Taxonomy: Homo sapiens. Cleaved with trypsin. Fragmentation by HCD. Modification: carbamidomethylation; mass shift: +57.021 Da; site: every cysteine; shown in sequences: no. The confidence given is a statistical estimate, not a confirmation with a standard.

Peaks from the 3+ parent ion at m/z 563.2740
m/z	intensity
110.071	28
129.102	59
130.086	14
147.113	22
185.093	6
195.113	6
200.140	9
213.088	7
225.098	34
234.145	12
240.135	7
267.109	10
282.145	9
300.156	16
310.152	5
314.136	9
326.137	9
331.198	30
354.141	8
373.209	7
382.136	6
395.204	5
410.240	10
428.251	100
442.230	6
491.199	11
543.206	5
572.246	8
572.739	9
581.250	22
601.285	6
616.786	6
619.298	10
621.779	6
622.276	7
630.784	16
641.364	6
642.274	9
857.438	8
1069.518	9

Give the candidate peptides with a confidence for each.
HSHEKPDSENVPPSK - 99%

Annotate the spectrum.
428.251 is y4+, 129.102 is y1-H2O+, 225.098 is b2+, 331.198 is y3+, 110.071 is imm H, 581.250 is b10++, 147.113 is y1+, 630.784 is b11++, 130.086 is y1-NH3+, 234.145 is y2+, 491.199 is b4+, 410.240 is y4-H2O+, 267.109 is internal-HE, 619.298 is b5+, 1069.518 is y10+, 642.274 is internal-PDSENV, 282.145 is internal-PPS, 572.739 is b10-NH3++, 857.438 is y8+, 572.246 is b10-H2O++, 354.141 is internal-SHE, 213.088 is internal-PD, 622.276 is b11-NH3++, 641.364 is y6+, 185.093 is internal-PS, 621.779 is b11-H2O++, 601.285 is b5-H2O+, 195.113 is internal-PP, 543.206 is internal-PDSEN, 395.204 is internal-HEK, 310.152 is b5++

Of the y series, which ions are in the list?
y1, y2, y3, y4, y6, y8 and y10.

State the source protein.
Pleckstrin homology domain-containing family A member 6 (PLEKHA6, Q9Y2H5), residues 174 to 188.